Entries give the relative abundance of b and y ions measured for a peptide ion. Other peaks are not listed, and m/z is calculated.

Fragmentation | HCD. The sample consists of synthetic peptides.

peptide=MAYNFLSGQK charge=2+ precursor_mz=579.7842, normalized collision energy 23
147.113 8 y1
203.085 56 b2
275.171 2 y2
332.193 11 y3
366.148 14 b3
419.225 28 y4
478.745 33 y8^2+
480.191 8 b4
514.264 4 y9^2+
532.309 28 y5
627.260 7 b5
679.377 31 y6
740.344 5 b6
793.420 49 y7
827.376 1 b7
956.484 100 y8
1012.456 3 b9
1027.521 42 y9

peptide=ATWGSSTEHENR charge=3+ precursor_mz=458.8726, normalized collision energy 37
173.092 31 b2
175.119 25 y1
278.135 41 y4^2+
289.162 59 y2
342.657 8 y5^2+
393.180 22 y6^2+
418.204 54 y3
436.696 32 y7^2+
480.212 18 y8^2+
508.723 53 y9^2+
555.263 100 y4
601.763 3 y10^2+
684.306 41 y5
785.354 35 y6
872.386 29 y7
959.418 17 y8
1016.439 41 y9

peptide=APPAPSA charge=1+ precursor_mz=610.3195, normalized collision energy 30
169.097 19 b2
266.150 21 b3
274.140 52 y3
337.187 100 b4
434.240 5 b5
442.230 28 y5
521.272 4 b6
539.282 35 y6

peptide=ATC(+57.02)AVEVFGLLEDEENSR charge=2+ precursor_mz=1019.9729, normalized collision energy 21
175.119 5 y1
262.151 7 y2
333.123 8 b3
376.194 9 y3
404.160 20 b4
503.228 28 b5
505.237 9 y4
632.271 29 b6
634.279 9 y5
704.341 3 y12^2+
731.339 52 b7
749.306 26 y6
933.931 6 y16^2+
935.429 15 b9
991.433 61 y8
1048.513 34 b10
1104.517 18 y9
1161.538 100 y10
1290.640 11 b12
1308.607 80 y11
1405.667 2 b13
1407.675 26 y12
1534.709 2 b14
1536.718 35 y13
1635.786 9 y14
1663.752 3 b15
1706.823 3 y15

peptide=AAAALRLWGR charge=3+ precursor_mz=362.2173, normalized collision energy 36
143.081 100 b2
175.119 60 y1
214.119 21 b3
232.140 26 y2
344.206 8 y5^2+
400.748 25 y6^2+
418.220 52 y3
436.267 52 y7^2+
471.785 97 y8^2+
507.304 40 y9^2+
531.304 92 y4

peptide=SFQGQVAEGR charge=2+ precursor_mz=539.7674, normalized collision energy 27
175.119 1 y1
232.140 15 y2
235.108 25 b2
361.183 12 y3
363.166 11 b3
420.188 4 b4
422.717 24 y8^2+
432.220 44 y4
496.251 6 y9^2+
531.289 31 y5
548.246 4 b5
647.315 4 b6
659.347 13 y6
716.369 100 y7
844.427 49 y8

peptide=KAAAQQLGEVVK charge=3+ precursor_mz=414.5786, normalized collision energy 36
147.113 58 y1
200.139 8 b2
235.640 15 b5^2+
246.181 67 y2
271.176 31 b3
342.214 97 b4
345.250 30 y3
470.272 47 b5
474.292 8 y4
531.314 100 y5
598.331 19 b6
644.398 28 y6
772.456 2 y7

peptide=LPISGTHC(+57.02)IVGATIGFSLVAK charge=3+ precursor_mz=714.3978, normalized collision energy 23
147.113 6 y1
211.144 16 b2
218.150 10 y2
317.218 5 y3
324.228 6 b3
411.260 3 b4
417.758 5 y8^2+
430.302 3 y4
433.713 34 b8^2+
468.282 4 b5
490.255 40 b9^2+
517.334 6 y5
532.311 1 y11^2+
539.789 35 b10^2+
568.300 17 b11^2+
581.845 3 y12^2+
603.819 19 b12^2+
654.342 31 b13^2+
664.403 19 y6
706.388 3 b7
710.884 9 b14^2+
718.403 2 y14^2+
721.424 100 y7
739.395 11 b15^2+
834.508 32 y8
856.445 2 b17^2+
865.967 4 y17^2+
866.419 8 b8
909.483 17 y18^2+
935.556 24 y9
962.522 1 b19^2+
966.025 15 y19^2+
979.503 9 b9
998.040 1 b20^2+
1006.593 9 y10
1014.551 9 y20^2+
1063.615 42 y11
1078.571 8 b10
1135.593 3 b11
1162.683 15 y12
1206.630 6 b12
1275.767 1 y13
1307.678 5 b13

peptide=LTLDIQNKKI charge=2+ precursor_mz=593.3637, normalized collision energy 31
132.102 20 y1
215.139 87 b2
260.197 22 y2
429.756 17 y7^2+
443.250 33 b4
486.298 78 y8^2+
527.816 22 b9^2+
536.822 100 y9^2+
630.393 28 y5
743.477 28 y6
858.504 64 y7
971.588 63 y8
1072.636 22 y9

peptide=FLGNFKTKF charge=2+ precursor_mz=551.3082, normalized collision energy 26
166.086 13 y1
261.160 33 b2
262.166 3 y4^2+
294.181 5 y2
318.181 6 b3
395.229 6 y3
421.232 18 y7^2+
432.224 3 b4
468.769 16 b8^2+
477.774 29 y8^2+
523.324 5 y4
579.293 2 b5
670.392 7 y5
707.388 3 b6
784.435 7 y6
808.435 6 b7
841.457 100 y7
936.530 7 b8
954.541 12 y8

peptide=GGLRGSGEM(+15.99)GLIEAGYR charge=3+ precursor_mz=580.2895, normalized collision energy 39
175.119 25 y1
228.134 2 b3
338.182 4 y2
357.680 2 b8^2+
384.235 8 b4
395.204 19 y3
431.198 12 b9^2+
441.257 4 b5
459.709 6 b10^2+
466.241 70 y4
528.289 7 b6
585.310 13 b7
595.283 87 y5
708.367 100 y6
714.353 50 b8
821.452 9 y7
861.388 5 b9
878.473 24 y8
918.410 44 b10
1031.494 11 b11